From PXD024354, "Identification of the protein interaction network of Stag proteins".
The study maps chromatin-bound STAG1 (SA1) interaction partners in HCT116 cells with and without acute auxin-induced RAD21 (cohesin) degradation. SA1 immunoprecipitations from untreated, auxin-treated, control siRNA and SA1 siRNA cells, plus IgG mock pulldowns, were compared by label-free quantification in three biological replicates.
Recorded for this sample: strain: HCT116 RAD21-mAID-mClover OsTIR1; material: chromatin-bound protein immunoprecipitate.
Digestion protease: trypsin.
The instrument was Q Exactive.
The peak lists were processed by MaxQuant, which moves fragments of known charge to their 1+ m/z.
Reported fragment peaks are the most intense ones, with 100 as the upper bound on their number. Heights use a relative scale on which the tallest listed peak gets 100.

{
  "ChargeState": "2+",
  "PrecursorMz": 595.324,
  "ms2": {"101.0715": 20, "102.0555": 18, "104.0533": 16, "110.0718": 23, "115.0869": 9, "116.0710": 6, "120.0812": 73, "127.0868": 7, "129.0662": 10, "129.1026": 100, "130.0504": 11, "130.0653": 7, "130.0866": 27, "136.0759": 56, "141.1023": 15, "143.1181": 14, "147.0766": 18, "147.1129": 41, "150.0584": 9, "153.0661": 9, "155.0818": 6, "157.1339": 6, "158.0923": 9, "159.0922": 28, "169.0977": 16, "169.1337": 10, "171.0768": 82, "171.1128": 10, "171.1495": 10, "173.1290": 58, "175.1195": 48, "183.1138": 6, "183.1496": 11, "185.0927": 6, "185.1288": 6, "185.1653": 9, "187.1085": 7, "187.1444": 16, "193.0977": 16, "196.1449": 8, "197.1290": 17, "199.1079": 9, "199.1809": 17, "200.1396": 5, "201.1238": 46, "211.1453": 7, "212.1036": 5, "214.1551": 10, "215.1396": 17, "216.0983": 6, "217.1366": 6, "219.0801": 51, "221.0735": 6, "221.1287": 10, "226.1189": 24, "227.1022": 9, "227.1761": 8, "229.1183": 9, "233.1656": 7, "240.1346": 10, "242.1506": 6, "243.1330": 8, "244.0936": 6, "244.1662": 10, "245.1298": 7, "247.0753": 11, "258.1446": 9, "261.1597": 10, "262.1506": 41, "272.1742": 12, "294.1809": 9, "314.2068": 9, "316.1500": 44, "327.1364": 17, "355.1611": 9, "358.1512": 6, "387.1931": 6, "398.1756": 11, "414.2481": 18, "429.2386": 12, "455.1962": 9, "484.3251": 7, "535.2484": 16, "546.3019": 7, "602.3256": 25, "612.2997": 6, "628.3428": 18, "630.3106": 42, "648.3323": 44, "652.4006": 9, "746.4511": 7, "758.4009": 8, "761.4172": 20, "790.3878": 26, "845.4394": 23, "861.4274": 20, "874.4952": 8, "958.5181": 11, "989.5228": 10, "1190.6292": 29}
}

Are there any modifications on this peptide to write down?
No.

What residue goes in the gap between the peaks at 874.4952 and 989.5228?
The difference is 115.0276, which corresponds to aspartate (D), residue mass 115.0269.

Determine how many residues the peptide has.
Its length is 11 residues.

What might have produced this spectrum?
SLDLILSADSR, confident, 99%

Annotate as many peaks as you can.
{"y(1)-17": 158.0923, "a(2)": 173.1290, "y(1)": 175.1195, "b(2)-18": 183.1138, "b(2)": 201.1238, "y(2)": 262.1506, "internal ILS": 314.2068, "b(3)": 316.1500, "b(4)": 429.2386, "y(5)": 535.2484, "y(6)": 648.3323, "y(7)": 761.4172, "y(8)": 874.4952, "y(9)": 989.5228}